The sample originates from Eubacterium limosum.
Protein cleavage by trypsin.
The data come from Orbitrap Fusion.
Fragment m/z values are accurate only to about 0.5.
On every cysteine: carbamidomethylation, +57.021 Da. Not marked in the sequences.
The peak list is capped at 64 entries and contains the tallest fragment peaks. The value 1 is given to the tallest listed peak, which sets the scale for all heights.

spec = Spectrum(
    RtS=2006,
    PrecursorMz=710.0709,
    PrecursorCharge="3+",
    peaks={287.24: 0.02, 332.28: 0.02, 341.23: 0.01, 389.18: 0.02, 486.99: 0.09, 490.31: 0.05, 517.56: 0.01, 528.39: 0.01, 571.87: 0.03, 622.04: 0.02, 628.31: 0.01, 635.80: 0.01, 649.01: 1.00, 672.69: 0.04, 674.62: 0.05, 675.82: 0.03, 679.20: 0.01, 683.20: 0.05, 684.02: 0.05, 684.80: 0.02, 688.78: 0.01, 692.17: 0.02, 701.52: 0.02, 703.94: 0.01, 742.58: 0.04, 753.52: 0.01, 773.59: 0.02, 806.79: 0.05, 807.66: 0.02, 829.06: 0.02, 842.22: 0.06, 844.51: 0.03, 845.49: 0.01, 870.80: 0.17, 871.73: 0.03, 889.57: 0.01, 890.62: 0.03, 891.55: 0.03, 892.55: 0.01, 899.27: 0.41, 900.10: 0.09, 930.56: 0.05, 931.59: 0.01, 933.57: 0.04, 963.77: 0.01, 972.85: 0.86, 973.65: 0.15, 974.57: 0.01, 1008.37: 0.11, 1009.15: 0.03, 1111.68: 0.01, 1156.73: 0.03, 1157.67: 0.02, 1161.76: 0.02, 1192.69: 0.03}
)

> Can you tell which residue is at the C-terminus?
The residue is lysine (K).

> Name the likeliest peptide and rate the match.
#1 LAFGGAQEVLGIKPDLTTLGK (0.99)

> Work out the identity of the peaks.
389.18 b4 | 486.99 y9^2 | 571.87 y11^2 | 649.01 y19^3 | 742.58 y14^2 | 806.79 y15^2 | 842.22 y16^2 | 844.51 y8 | 845.49 y8 13C | 870.80 y17^2 | 899.27 y18^2 | 972.85 y19^2 | 1008.37 y20^2 | 1156.73 b12 | 1157.67 b12 13C

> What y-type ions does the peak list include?
y8, y9, y11, y14, y15, y16, y17, y18, y19 and y20.

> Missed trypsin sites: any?
No site was missed.

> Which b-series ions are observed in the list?
b4 and b12.